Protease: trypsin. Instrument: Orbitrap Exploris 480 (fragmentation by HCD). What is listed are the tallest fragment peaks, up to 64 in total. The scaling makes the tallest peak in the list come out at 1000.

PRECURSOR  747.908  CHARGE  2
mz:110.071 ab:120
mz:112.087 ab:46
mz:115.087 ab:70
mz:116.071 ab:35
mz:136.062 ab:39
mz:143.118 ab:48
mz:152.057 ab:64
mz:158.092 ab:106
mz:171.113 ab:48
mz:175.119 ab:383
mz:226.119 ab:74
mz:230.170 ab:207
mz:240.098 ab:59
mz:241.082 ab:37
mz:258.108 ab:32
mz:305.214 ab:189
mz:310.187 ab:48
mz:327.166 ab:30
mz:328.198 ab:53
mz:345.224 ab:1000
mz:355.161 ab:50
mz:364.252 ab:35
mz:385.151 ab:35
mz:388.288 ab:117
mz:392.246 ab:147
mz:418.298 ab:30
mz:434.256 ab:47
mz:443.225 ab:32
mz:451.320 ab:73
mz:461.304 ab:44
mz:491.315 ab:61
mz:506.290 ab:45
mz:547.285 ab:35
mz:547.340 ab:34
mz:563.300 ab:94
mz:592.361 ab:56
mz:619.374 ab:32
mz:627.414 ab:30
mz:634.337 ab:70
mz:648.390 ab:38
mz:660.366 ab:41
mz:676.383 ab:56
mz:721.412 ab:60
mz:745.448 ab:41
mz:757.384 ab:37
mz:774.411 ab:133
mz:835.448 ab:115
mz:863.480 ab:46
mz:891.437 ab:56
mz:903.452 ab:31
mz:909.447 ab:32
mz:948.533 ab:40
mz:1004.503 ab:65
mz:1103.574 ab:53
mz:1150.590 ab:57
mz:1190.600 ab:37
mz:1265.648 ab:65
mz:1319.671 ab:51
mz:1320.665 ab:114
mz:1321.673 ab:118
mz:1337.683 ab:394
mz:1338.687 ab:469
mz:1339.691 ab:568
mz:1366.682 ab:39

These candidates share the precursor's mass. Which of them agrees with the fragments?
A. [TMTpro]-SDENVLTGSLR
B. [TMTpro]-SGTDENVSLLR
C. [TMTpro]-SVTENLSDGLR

The peptide is [TMTpro]-SVTENLSDGLR (C).

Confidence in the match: 99%
Matched peaks:
112.087  Imm-R-NH3
158.092  y1-NH3
175.119  y1
305.214  whole tag
328.198  y3-NH3
345.224  y3
364.252  a1
392.246  b1
443.225  y4-NH3
491.315  b2
547.285  y5
592.361  b3
660.366  y6
721.412  b4
757.384  y7-NH3
774.411  y7
835.448  b5
903.452  y8
948.533  b6
1004.503  y9
1103.574  y10
1150.590  b8